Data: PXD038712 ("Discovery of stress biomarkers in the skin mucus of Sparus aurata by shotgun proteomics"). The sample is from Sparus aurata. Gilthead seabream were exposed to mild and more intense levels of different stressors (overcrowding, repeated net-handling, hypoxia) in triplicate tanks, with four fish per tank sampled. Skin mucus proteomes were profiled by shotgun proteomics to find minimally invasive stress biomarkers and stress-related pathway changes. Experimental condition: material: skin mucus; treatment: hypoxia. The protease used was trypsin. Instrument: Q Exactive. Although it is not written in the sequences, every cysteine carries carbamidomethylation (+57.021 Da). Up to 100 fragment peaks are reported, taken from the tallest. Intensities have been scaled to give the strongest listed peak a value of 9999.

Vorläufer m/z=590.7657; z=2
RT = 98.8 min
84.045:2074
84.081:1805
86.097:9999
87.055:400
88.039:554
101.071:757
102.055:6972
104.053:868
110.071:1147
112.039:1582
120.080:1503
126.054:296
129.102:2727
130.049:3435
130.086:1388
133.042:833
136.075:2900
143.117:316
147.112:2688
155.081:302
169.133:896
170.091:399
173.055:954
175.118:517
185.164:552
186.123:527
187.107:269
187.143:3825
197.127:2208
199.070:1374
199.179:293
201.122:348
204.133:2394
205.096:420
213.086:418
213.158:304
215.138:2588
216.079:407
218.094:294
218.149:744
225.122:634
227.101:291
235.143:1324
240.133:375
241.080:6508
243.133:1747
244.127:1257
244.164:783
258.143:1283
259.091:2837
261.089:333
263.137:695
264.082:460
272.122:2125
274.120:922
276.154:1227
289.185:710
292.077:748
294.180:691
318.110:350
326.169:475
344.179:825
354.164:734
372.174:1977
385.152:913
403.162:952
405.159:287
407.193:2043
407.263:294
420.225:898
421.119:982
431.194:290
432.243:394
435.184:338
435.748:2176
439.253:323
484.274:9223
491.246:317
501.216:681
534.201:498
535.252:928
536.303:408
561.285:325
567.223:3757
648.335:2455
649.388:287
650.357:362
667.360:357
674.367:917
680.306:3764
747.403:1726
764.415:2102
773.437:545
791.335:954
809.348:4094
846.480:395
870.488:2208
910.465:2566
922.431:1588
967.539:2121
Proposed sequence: (ac)-SELEICMEK 0.99
Modifications: acetylation on the N-terminus
Molecular formula: C48H81N11O19S2
Monoisotopic mass: 1179.5152 Da
Precursor error: +1.4 ppm
Explained intensity: 48%
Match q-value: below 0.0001
Source protein: Protein S100 (D0VB94)
Ions assigned:
84.05  immonium E-H2O
84.08  immonium K-NH3
86.10  immonium L/I
102.06  a1
104.05  immonium M
129.10  y1-H2O
130.05  b1
130.09  y1-NH3
133.04  immonium C(cam)
147.11  y1
241.08  b2-H2O
258.14  y2-H2O
259.09  b2
276.15  y2
344.18  a3
354.16  b3-H2O
372.17  b3
385.15  internal-EIC-H2O
403.16  internal-EIC
405.16  internal-ICM
407.19  y3
421.12  internal-CME
501.22  b4
534.20  internal-EICM
567.22  y4
680.31  y5
791.34  y6-H2O
809.35  y6
922.43  y7
Probably co-isolated: DGVYVLDMAAK (2+), giving b2 173.06, y2 218.15, b3 272.12, y3 289.19, y4 420.23, b4 435.18, y5 535.25, y6 648.34, y7 747.40, y8 910.47